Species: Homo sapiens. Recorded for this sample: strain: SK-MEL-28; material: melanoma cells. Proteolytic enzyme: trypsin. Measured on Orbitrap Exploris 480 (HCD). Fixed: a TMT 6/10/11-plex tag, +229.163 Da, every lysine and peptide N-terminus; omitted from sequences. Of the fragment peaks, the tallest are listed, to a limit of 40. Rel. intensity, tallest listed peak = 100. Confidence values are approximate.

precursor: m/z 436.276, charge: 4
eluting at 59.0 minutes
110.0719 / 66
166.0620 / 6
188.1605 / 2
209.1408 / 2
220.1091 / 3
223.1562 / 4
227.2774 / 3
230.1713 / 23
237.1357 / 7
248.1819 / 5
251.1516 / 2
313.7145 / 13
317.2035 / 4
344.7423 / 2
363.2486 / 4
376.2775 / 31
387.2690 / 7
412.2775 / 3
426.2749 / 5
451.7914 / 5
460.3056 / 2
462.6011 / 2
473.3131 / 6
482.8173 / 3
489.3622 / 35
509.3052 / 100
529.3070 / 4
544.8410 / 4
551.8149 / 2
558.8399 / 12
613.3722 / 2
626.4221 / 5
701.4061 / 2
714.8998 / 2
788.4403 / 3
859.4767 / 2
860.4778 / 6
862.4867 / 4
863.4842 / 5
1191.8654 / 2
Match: SVKEDVHLK
Confidence: very strong, 99%
Mods: only the fixed ones; Monoisotopic mass: 1741.0707 Da; Explained intensity: 81%; Backbone bonds with an ion: 7 of 8; Protein match: Eukaryotic translation initiation factor 4 gamma 3 (EIF4G3, O43432); Location: 719-727; Specificity: one end was not made by the enzyme; Residues whose order the peaks leave open: V2-K3
Peaks accounted for: 376.2775 -> y1; 489.3622 -> y2; 626.4221 -> y3; 313.7145 -> y3++; 363.2486 -> y4++; 317.2035 -> b1; 387.2690 -> b3++; 451.7914 -> b4++; 509.3052 -> b5++; 558.8399 -> b6++; 209.1408 -> internal VH-CO; 223.1562 -> internal HL-CO; 237.1357 -> internal VH; 251.1516 -> internal HL; 701.4061 -> internal VKED; 110.0719 -> imm. H; 230.1713 -> cleaved tag